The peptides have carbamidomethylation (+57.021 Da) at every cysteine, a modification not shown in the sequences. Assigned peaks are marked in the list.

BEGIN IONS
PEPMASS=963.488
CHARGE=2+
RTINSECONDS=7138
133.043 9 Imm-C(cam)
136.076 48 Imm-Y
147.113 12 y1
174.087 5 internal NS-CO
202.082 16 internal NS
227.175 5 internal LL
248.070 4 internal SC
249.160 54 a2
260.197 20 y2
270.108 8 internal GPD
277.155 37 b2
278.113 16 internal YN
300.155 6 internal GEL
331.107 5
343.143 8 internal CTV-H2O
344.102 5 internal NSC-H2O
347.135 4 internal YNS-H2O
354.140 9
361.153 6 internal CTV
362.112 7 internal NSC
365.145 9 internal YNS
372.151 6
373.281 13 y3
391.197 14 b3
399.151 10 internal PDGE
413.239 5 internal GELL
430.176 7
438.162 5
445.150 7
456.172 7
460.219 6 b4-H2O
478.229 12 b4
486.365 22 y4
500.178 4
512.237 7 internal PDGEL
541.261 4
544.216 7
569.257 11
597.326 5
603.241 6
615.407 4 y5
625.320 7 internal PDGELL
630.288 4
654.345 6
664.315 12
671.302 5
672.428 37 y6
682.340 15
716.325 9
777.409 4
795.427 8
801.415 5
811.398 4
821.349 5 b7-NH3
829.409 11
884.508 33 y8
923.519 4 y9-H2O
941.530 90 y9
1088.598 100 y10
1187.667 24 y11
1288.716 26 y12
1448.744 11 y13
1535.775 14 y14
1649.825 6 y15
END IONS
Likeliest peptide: LYNSCTVFGPDGELLLK (99%)
Modifications: only the fixed ones
Calculated monoisotopic mass: 1924.9605 Da
Bonds covered: 14 of 16
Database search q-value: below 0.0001
Precursor neutral mass: 1924.961 Da

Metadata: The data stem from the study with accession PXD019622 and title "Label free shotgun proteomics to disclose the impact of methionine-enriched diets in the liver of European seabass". Taxonomy: Dicentrarchus labrax. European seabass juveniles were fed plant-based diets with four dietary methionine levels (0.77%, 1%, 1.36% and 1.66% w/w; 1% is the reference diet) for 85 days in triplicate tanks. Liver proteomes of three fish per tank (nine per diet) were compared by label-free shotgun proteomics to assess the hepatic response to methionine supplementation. Sample details: material: liver; time: 85 days of feeding. Proteolysis was carried out with trypsin. Acquisition was done on Q Exactive.